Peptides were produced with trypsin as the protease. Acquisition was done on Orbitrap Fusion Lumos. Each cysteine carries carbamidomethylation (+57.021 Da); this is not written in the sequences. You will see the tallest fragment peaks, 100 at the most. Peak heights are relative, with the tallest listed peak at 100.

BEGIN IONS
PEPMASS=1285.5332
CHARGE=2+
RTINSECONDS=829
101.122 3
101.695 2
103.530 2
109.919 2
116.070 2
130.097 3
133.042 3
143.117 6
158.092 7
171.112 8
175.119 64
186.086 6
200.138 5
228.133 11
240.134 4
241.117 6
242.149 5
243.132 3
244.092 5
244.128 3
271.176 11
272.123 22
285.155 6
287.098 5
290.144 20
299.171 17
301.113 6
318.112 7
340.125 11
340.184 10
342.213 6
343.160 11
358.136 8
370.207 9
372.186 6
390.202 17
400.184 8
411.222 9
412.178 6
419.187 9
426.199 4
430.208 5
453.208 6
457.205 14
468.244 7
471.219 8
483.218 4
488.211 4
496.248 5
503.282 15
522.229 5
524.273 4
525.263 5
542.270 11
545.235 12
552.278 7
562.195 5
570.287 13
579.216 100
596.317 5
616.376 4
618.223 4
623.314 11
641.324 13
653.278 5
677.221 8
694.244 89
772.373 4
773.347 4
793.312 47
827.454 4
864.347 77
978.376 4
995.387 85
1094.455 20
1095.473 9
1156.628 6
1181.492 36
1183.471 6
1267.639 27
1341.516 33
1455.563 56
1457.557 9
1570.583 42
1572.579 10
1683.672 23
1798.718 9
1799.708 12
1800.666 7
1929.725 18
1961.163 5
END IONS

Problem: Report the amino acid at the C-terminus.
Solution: Arginine [R].

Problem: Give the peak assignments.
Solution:
- 175.119: y1 +R
- 290.144: y2 +D
- 419.187: y3 +E
- 579.216: y4 +C
- 694.244: y5 +D
- 793.312: y6 +V
- 864.347: y7 +A
- 995.387: y8 +M
- 1094.455: y9 +V
- 1181.492: y10 +S
- 1341.516: y11 +C
- 1455.563: y12 +N
- 1570.583: y13 +D
- 1683.672: y14 +I
- 1798.718: y15 +D
- 1929.725: y16 +M
- 272.123: b3 +GDV
- 343.160: b4 +A
- 400.184: b5 +G
- 457.205: b6 +G
- 570.287: b7 +L
- 641.324: b8 +A
- 772.373: b9 +M
- 158.092: y1-NH3
- 562.195: y4-NH3
- 677.221: y5-NH3
- 552.278: b7-H2O
- 623.314: b8-H2O
- 244.128: a3
- 372.186: a5
- 143.117: internal VA-CO
- 171.112: internal VA
- 186.086: internal AGG
- 228.133: internal VAG
- 242.149: internal GLA
- 285.155: internal VAGG
- 299.171: internal AGGL
- 318.112: internal AMD
- 133.042: imm. C(cam)
- 1799.708: y15 isotope

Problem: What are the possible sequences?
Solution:
1. GDVAGGLAMDIDNCSVMAVDCEDR 99%